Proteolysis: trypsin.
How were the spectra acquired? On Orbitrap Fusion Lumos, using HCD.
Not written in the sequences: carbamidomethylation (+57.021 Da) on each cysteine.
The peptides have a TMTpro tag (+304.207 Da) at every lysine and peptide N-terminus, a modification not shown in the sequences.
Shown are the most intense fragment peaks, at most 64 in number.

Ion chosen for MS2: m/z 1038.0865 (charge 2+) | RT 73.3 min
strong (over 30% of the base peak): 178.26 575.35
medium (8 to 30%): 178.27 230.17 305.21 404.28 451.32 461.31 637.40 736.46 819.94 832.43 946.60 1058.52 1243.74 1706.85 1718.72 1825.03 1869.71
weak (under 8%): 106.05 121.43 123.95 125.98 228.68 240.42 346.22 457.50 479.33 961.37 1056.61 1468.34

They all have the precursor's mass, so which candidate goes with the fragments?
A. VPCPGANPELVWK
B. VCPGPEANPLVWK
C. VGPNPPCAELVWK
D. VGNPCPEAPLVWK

D = VGNPCPEAPLVWK. b and y ions with a match: 4 for A, 5 for B, 5 for C and 10 for D.

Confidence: 0.99
Fragment annotation: 305.21 is intact tag; 404.28 is b1; 451.32 is y1; 461.31 is b2; 575.35 is b3; 637.40 is y2; 736.46 is y3; 832.43 is b5; 946.60 is y5; 1058.52 is b7; 1243.74 is y8